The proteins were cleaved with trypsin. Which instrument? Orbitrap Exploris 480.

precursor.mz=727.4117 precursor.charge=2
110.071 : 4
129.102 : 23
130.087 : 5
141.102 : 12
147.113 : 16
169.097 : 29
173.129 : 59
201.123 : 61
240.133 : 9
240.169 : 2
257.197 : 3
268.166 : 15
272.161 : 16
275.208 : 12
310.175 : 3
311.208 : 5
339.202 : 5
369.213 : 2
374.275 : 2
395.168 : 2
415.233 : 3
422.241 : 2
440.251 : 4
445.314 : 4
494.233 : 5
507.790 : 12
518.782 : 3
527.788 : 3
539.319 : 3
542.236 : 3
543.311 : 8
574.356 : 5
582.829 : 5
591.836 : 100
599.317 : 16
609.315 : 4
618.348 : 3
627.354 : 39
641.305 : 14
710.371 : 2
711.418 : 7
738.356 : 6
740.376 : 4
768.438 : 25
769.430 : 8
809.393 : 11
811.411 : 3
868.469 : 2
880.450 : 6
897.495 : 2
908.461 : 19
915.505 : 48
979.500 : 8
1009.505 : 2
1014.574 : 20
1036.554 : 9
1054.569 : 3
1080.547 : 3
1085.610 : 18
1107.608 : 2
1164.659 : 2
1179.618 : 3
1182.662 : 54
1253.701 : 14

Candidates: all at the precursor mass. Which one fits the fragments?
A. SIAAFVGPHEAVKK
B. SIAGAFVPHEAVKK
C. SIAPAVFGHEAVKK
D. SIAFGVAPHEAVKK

C: SIAPAVFGHEAVKK. Matched b and y ions: 16 for A, 16 for B, 24 for C and 17 for D.

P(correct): 0.99
Ions assigned: 110.071 -> immonium H | 129.102 -> y1-H2O | 130.087 -> y1-NH3 | 141.102 -> internal AP-CO | 147.113 -> y1 | 169.097 -> internal AP | 173.129 -> a2 | 201.123 -> b2 | 240.133 -> internal APA | 257.197 -> y2-H2O | 268.166 -> internal PAV | 272.161 -> b3 | 275.208 -> y2 | 339.202 -> internal APAV | 369.213 -> b4 | 374.275 -> y3 | 395.168 -> internal GHEA | 415.233 -> internal PAVF | 422.241 -> b5-H2O | 440.251 -> b5 | 445.314 -> y4 | 507.790 -> y9++ | 539.319 -> b6 | 543.311 -> y10++ | 574.356 -> y5 | 582.829 -> y11-H2O++ | 591.836 -> y11++ | 609.315 -> internal PAVFGH | 618.348 -> y12-H2O++ | 627.354 -> y12++ | 711.418 -> y6 | 768.438 -> y7 | 897.495 -> y8-H2O | 915.505 -> y8 | 1009.505 -> b10 | 1014.574 -> y9 | 1080.547 -> b11 | 1085.610 -> y10 | 1164.659 -> y11-H2O | 1179.618 -> b12 | 1182.662 -> y11 | 1253.701 -> y12